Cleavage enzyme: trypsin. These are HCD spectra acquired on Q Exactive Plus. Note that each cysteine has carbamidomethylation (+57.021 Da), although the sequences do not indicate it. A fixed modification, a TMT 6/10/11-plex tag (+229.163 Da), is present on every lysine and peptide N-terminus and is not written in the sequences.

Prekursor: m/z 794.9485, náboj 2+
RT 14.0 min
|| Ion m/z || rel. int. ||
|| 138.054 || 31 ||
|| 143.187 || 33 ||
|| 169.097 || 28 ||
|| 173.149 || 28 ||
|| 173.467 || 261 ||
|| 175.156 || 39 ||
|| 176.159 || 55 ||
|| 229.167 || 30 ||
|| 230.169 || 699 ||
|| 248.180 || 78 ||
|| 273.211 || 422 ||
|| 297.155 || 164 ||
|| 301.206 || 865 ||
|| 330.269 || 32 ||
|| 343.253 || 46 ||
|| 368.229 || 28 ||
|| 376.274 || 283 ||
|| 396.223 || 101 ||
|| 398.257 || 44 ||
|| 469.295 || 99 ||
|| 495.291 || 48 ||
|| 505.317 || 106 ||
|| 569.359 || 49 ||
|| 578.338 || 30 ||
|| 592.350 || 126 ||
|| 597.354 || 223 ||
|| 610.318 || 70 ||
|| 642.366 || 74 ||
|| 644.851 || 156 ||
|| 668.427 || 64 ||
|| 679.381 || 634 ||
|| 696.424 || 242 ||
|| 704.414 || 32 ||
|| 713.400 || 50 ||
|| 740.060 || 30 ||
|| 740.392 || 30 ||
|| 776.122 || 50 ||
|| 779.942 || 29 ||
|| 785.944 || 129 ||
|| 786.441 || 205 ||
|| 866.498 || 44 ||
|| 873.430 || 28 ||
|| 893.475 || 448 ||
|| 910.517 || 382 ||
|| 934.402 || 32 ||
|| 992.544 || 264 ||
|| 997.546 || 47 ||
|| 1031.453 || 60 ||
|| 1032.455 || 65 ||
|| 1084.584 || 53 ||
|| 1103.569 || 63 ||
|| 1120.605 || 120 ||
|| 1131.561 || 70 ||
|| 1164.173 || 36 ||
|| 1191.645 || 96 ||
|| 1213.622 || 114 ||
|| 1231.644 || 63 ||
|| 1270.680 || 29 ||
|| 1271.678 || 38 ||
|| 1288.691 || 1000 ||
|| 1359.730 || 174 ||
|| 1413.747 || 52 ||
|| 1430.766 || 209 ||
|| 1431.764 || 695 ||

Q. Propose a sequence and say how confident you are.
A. APAQVVDSSEK
Probability correct: 99%

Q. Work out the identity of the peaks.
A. {"internal PA": 169.097, "whole tag": 230.169, "a(1)": 273.211, "internal PAQ": 297.155, "b(1)": 301.206, "y(1)": 376.274, "internal PAQV": 396.223, "b(2)": 398.257, "b(3)": 469.295, "internal PAQVV": 495.291, "y(2)": 505.317, "a(4)": 569.359, "y(3)": 592.350, "b(4)": 597.354, "internal PAQVVD": 610.318, "y(10)^2": 644.851, "a(5)": 668.427, "y(4)": 679.381, "b(5)": 696.424, "prec-18^2": 785.944, "prec-17^2": 786.441, "y(6)": 893.475, "b(7)": 910.517, "y(7)": 992.544, "b(8)": 997.546, "b(9)": 1084.584, "y(8)-17": 1103.569, "y(8)": 1120.605, "y(9)": 1191.645, "b(10)": 1213.622, "y(10)-18": 1270.680, "y(10)-18 M+1": 1271.678, "y(10)": 1288.691}

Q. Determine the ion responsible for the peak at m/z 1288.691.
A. Peak at m/z 1288.691, assigned y(10): the last 10 residues (PAQVVDSSEK), charge 1+.

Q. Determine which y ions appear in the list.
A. y1, y2, y3, y4, y6, y7, y8, y9 and y10.

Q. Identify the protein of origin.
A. BTB domain-containing protein (CTHT_0050450, G0SD17, Chaetomium thermophilum), residues 866 to 876.